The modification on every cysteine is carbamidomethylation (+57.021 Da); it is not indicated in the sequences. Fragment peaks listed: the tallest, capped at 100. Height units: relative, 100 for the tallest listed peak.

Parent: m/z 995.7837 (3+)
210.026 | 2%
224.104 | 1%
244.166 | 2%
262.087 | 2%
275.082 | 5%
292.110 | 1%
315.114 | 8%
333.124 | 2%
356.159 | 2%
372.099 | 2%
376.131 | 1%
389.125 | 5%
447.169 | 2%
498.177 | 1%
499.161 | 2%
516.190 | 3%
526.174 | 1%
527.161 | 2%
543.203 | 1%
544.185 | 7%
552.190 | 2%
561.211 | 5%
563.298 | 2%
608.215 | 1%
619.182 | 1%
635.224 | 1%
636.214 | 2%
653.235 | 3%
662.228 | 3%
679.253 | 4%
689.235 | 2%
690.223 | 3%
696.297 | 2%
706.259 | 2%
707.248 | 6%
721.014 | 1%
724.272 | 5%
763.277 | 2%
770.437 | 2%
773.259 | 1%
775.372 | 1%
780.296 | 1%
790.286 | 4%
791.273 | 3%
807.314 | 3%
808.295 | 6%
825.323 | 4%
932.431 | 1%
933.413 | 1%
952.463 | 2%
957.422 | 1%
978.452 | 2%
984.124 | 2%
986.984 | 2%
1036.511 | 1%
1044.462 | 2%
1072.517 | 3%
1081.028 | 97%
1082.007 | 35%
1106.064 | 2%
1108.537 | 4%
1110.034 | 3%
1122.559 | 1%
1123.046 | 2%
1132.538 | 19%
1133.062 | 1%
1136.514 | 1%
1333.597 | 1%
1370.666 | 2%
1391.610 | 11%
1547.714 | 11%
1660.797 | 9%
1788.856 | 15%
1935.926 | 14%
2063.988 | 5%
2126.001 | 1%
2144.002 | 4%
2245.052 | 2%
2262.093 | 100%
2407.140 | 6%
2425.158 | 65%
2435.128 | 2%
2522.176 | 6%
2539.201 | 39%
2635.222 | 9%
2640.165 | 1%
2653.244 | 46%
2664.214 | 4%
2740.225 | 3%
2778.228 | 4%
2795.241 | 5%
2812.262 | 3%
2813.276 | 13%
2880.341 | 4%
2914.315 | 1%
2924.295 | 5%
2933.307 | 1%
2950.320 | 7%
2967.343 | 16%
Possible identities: {"ATCNNYTPQFQLRPSYSSCFPQYR": "secure"}
Modifications: only the fixed ones
Calculated monoisotopic mass: 2984.3334 Da
Share of listed intensity explained: 74%
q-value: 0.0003
Residues the ladder does not order: P14-Y16, S18-F20, P21-R24
Explained peaks: 262.087 [internal TC], 275.082 [internal CN], 315.114 [b(3)-H2O], 333.124 [b(3)], 376.131 [internal TCN], 389.125 [internal CNN], 447.169 [b(4)], 543.203 [b(5)-H2O], 544.185 [b(5)-NH3], 552.190 [internal CNNY], 561.211 [b(5)], 563.298 [y(4)], 706.259 [b(6)-H2O], 707.248 [b(6)-NH3], 724.272 [b(6)], 770.437 [internal PQFQLR], 807.314 [b(7)-H2O], 808.295 [b(7)-NH3], 825.323 [b(7)], 957.422 [y(7)], 1044.462 [y(8)], 1072.517 [y(17)-NH3++], 1081.028 [y(17)++], 1123.046 [y(18)-NH3++], 1391.610 [y(11)], 1547.714 [y(12)], 1660.797 [y(13)], 1788.856 [y(14)], 1935.926 [y(15)], 2063.988 [y(16)], 2144.002 [y(17)-NH3], 2245.052 [y(18)-NH3], 2262.093 [y(18)], 2407.140 [y(19)-H2O], 2425.158 [y(19)], 2522.176 [y(20)-NH3], 2539.201 [y(20)], 2635.222 [y(21)-H2O], 2653.244 [y(21)], 2795.241 [y(22)-H2O], 2813.276 [y(22)], 2914.315 [y(23)]

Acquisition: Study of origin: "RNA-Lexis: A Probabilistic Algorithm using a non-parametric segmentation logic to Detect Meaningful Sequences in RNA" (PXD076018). Species: Homo sapiens. The peptides result from digestion with trypsin. Recorded on Orbitrap Exploris 480. The peak lists were processed by MaxQuant, which moves fragments of known charge to their 1+ m/z.